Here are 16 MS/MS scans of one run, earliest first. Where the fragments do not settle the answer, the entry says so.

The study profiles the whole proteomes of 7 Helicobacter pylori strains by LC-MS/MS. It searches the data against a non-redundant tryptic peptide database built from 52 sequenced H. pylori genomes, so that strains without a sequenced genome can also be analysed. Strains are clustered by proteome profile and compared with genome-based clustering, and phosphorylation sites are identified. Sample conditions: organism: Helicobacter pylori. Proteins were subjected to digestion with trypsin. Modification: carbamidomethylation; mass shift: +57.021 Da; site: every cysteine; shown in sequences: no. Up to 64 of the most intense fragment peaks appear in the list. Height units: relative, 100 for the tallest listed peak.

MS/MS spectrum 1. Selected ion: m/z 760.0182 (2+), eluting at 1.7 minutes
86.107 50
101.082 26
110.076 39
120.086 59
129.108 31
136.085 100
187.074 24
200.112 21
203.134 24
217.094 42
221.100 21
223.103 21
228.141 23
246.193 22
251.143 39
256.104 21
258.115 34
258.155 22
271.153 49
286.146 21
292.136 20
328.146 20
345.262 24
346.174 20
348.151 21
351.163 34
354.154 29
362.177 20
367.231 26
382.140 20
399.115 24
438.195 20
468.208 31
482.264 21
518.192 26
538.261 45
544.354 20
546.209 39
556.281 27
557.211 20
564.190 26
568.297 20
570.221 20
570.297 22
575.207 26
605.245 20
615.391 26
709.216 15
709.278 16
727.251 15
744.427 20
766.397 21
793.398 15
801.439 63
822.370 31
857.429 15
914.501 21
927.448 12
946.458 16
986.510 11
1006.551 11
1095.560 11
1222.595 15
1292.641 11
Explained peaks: -
Match: none found

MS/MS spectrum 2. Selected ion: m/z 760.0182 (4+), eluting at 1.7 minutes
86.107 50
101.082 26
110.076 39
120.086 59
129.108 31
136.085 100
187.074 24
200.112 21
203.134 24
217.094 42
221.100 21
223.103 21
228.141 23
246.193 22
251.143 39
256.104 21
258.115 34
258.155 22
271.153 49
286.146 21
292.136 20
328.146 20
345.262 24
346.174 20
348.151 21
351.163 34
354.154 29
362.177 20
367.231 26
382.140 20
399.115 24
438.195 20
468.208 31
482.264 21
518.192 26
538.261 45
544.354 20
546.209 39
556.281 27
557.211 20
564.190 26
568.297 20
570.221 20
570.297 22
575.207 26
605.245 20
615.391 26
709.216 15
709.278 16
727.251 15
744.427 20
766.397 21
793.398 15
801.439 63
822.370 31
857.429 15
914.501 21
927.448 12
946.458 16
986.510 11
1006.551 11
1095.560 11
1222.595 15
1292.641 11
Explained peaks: -
Match: none found

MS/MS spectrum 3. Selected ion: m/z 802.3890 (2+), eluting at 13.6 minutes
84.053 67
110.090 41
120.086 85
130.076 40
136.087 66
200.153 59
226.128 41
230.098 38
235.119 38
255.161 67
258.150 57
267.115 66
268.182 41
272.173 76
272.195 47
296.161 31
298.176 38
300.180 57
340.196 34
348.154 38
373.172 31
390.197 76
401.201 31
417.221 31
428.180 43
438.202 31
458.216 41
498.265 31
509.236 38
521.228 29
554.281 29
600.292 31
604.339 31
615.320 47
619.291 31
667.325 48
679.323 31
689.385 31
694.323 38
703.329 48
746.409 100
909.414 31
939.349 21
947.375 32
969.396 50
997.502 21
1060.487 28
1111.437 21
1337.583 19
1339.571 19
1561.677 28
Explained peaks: -
Match: no peptide assigned

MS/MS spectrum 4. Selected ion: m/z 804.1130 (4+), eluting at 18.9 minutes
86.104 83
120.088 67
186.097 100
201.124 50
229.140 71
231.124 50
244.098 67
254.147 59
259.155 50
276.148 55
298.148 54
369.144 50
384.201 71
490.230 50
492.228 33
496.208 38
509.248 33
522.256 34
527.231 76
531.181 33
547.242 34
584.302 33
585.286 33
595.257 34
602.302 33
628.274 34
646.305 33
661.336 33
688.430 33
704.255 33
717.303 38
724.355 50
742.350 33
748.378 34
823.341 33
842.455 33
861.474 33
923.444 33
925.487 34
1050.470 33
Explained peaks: -
Match: not identified

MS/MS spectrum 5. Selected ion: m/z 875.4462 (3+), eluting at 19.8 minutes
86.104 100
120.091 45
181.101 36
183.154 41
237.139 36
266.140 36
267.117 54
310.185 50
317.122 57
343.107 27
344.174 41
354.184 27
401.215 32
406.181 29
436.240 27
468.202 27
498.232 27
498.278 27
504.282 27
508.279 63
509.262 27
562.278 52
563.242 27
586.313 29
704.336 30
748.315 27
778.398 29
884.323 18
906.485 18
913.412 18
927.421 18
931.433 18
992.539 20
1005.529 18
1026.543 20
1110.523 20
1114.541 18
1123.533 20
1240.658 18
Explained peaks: -
Match: no reliable match

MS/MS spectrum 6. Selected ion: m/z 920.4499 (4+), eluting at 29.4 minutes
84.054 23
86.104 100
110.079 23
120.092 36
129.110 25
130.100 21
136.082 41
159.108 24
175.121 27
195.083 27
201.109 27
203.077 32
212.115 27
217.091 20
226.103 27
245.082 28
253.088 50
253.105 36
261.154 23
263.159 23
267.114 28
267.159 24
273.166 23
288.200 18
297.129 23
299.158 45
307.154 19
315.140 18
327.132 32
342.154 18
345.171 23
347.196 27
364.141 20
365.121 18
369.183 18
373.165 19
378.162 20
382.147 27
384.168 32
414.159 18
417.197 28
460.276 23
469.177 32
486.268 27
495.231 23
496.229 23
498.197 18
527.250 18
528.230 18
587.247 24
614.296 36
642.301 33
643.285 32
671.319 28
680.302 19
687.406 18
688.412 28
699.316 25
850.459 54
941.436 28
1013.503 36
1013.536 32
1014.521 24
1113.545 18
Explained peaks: -
Match: not identified

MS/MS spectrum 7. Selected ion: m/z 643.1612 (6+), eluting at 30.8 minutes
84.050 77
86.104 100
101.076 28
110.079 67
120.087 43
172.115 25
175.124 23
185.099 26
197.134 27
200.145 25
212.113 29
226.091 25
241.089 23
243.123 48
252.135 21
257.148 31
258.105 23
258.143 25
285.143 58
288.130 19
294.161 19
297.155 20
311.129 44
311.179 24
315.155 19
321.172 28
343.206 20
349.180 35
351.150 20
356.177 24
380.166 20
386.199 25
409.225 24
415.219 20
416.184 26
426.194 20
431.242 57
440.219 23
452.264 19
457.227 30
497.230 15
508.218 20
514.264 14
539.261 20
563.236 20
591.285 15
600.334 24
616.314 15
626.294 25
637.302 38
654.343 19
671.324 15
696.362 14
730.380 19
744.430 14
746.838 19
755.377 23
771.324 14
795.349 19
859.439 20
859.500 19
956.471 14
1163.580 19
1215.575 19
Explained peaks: -
Match: unidentified

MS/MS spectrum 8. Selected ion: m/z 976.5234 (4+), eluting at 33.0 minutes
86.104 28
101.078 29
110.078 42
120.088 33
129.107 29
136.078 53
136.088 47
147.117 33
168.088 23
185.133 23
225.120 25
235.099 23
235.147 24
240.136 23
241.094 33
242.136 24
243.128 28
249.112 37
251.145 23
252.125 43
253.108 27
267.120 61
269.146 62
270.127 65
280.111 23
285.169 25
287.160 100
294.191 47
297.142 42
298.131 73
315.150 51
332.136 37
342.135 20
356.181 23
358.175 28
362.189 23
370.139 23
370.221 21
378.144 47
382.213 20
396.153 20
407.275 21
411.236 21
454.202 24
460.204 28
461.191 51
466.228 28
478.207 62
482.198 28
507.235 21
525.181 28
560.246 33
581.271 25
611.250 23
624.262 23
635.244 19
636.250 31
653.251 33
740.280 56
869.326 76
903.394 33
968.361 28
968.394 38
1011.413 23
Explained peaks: -
Match: unidentified

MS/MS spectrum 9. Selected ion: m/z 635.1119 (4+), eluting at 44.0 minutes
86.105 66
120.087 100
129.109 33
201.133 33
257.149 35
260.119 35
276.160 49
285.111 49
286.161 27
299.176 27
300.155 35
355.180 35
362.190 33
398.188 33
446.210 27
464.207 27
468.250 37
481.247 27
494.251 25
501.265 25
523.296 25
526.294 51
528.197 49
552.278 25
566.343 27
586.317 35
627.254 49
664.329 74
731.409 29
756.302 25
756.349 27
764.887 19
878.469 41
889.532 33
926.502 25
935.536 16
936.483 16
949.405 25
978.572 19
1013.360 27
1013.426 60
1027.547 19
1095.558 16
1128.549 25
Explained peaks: -
Match: no confident match

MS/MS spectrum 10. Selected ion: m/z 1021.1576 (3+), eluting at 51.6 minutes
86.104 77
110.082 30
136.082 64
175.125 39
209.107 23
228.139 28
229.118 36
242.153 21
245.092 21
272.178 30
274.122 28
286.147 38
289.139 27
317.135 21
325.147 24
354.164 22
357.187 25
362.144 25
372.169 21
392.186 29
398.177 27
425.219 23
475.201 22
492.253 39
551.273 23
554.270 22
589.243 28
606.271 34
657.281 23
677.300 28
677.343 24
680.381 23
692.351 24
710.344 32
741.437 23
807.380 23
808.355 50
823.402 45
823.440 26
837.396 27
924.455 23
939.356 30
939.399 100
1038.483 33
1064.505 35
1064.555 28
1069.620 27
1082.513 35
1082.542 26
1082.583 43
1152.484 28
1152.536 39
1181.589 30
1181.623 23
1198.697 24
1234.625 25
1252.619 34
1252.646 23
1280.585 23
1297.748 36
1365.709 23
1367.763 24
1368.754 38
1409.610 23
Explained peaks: -
Match: none found

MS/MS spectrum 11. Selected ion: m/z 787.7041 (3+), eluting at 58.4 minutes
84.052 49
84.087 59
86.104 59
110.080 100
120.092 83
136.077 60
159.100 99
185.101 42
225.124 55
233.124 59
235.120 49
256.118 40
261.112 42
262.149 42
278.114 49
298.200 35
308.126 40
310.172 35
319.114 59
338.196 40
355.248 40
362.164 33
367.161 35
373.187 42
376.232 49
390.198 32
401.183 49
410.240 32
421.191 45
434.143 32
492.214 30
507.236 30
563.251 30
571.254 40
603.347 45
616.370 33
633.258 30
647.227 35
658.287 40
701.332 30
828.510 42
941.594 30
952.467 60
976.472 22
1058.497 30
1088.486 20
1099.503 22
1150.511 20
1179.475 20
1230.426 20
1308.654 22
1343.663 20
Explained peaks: -
Match: no reliable match

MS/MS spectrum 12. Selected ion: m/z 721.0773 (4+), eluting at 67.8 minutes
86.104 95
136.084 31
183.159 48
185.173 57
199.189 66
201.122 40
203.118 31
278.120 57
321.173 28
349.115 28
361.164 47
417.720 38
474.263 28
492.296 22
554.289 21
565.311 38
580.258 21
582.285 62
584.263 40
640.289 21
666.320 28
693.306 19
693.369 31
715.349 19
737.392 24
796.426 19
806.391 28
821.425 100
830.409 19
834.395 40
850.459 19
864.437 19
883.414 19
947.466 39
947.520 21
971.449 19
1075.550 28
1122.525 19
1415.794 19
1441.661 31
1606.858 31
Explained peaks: -
Match: unassigned

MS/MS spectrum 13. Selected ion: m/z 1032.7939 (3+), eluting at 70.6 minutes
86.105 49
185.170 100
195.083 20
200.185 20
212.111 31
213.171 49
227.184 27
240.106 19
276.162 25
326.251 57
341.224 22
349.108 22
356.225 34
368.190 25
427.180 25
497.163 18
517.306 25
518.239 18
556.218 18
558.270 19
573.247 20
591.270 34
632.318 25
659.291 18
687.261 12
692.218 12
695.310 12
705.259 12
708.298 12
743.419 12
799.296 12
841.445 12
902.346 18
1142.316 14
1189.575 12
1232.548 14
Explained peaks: -
Match: unknown

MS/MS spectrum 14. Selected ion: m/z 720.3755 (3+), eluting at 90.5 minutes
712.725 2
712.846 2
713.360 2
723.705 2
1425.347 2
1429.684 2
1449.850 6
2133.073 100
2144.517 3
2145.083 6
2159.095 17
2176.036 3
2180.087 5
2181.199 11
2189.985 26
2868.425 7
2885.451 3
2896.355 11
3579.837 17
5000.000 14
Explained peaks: -
Match: unassigned

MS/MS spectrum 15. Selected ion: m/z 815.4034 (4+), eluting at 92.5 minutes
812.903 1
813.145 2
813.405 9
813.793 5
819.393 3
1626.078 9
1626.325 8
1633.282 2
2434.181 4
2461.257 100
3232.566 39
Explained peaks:
813.405: y7
2461.257: y21
Match: MIPTQLNEIAEFLRTNPYNLSQPLQDGR - 0.25

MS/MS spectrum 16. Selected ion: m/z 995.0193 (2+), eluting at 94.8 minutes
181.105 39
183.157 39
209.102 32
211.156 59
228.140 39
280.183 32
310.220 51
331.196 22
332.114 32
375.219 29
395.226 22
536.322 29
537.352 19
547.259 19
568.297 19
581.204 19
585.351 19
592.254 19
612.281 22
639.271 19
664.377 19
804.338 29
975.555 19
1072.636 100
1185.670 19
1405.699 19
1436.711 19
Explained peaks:
536.322: y4
664.377: y5 +Q
975.555: y8 +LVV
1072.636: y9 +P
804.338: b7
639.271: b6-H2O
1436.711: b13-NH3
Match: EPVSEDFLPLVVQFLEK - 0.90